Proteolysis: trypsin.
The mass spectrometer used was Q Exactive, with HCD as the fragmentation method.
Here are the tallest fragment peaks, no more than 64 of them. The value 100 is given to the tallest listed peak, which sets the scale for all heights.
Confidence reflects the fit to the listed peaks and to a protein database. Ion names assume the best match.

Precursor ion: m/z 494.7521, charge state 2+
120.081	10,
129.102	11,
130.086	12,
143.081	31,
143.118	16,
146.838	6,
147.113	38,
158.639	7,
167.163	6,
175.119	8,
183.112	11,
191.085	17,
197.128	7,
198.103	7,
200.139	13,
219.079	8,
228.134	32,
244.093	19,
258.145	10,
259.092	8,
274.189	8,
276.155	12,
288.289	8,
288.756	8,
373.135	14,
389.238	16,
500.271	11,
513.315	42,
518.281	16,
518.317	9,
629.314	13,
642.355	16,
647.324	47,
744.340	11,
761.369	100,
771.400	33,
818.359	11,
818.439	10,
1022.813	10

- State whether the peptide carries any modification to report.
  Nope.

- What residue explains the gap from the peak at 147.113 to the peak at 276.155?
  It works out to 129.042, which fits glutamate (E) (residue mass 129.043).

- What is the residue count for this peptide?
  The peptide is 9 residues long.

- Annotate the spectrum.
  147.113: y1 +K
276.155: y2 +E
389.238: y3 +L
518.281: y4 +E
647.324: y5 +E
761.369: y6 +N
228.134: b3 +GGL
129.102: y1-18
130.086: y1-17
258.145: y2-18
500.271: y4-18
629.314: y5-18
744.340: y6-17
200.139: a3
244.093: internal NE
259.092: internal EE
373.135: internal NEE

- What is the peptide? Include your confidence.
  GGLNEELEK, 99%

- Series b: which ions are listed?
  b3.

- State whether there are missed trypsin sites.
  Zero missed sites.